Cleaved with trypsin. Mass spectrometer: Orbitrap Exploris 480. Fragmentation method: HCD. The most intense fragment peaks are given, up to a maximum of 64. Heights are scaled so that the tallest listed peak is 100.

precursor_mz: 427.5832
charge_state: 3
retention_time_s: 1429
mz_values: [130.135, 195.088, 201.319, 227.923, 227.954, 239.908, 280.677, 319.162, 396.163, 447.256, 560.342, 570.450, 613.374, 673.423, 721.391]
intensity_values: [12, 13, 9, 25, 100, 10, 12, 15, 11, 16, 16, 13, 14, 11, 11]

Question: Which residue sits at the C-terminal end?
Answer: Lysine (K).

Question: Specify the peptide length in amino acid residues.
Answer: The peptide has 12 residues.

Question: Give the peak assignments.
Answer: 319.16: y3, 447.26: y4, 560.34: y5, 280.68: y5++, 673.42: y6, 195.09: b2, 396.16: b4, 721.39: b7

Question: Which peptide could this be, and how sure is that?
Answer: GHNSVLLIKGDK, 99%

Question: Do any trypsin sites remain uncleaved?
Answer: Total missed: 1 (after K9).

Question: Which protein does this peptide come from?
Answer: Hemopexin (Hpx, A0AAX6Q2F8, Heterocephalus glaber), residues 119 to 130 (shared; other genes: 1).

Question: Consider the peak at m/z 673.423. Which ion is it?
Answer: The peak at m/z 673.423 is y6: the last 6 residues (LIKGDK), charge 1+.

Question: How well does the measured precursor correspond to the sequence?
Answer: Taking 427.5822 as the calculated m/z, the error equals +2.3 ppm.